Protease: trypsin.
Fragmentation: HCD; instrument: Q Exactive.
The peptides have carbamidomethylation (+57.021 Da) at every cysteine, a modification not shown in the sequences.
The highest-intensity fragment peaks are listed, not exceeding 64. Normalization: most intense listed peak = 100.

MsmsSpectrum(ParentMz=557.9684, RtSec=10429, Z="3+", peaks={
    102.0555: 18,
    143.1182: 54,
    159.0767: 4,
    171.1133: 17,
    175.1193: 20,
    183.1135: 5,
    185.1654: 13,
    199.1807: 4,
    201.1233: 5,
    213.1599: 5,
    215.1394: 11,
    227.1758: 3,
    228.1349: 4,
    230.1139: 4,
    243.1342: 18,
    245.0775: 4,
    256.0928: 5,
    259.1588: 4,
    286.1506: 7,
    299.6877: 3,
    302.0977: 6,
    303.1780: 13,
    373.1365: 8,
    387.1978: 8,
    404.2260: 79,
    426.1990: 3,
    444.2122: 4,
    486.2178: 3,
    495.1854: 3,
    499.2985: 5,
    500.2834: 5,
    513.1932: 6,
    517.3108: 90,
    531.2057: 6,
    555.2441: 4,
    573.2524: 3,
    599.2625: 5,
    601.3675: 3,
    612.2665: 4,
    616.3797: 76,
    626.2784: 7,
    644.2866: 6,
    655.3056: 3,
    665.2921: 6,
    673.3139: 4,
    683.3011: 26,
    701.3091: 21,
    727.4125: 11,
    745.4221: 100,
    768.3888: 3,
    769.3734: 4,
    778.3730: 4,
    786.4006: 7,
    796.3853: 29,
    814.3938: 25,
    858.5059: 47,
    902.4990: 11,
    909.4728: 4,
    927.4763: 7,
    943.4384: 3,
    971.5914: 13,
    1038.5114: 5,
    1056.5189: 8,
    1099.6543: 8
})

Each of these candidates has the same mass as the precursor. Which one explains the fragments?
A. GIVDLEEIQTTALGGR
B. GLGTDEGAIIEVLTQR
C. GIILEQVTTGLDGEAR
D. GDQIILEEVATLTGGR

Choose B, GLGTDEGAIIEVLTQR. Matched b and y ions by option: 2 for A, 18 for B, 2 for C and 1 for D.

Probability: 99%
What each peak is: 102.0555 (Imm-E) | 143.1182 (a2) | 159.0767 (internal GT) | 171.1133 (b2) | 175.1193 (y1) | 185.1654 (internal VL-CO) | 199.1807 (internal II-CO) | 213.1599 (internal VL) | 215.1394 (internal LT) | 227.1758 (internal II) | 228.1349 (b3) | 230.1139 (internal TQ) | 243.1342 (internal IE) | 245.0775 (internal DE) | 259.1588 (y4++) | 286.1506 (y2-NH3) | 299.6877 (y5-H2O++) | 302.0977 (internal DEG) | 303.1780 (y2) | 373.1365 (internal DEGA) | 387.1978 (y3-NH3) | 404.2260 (y3) | 426.1990 (b5-H2O) | 444.2122 (b5) | 499.2985 (y4-H2O) | 500.2834 (y4-NH3) | 517.3108 (y4) | 555.2441 (b6-H2O) | 573.2524 (b6) | 612.2665 (b7-H2O) | 616.3797 (y5) | 673.3139 (a8) | 683.3011 (b8-H2O) | 701.3091 (b8) | 727.4125 (y6-H2O) | 745.4221 (y6) | 786.4006 (a9) | 796.3853 (b9-H2O) | 814.3938 (b9) | 858.5059 (y7) | 909.4728 (b10-H2O) | 927.4763 (b10) | 971.5914 (y8) | 1038.5114 (b11-H2O) | 1056.5189 (b11) | 1099.6543 (y10)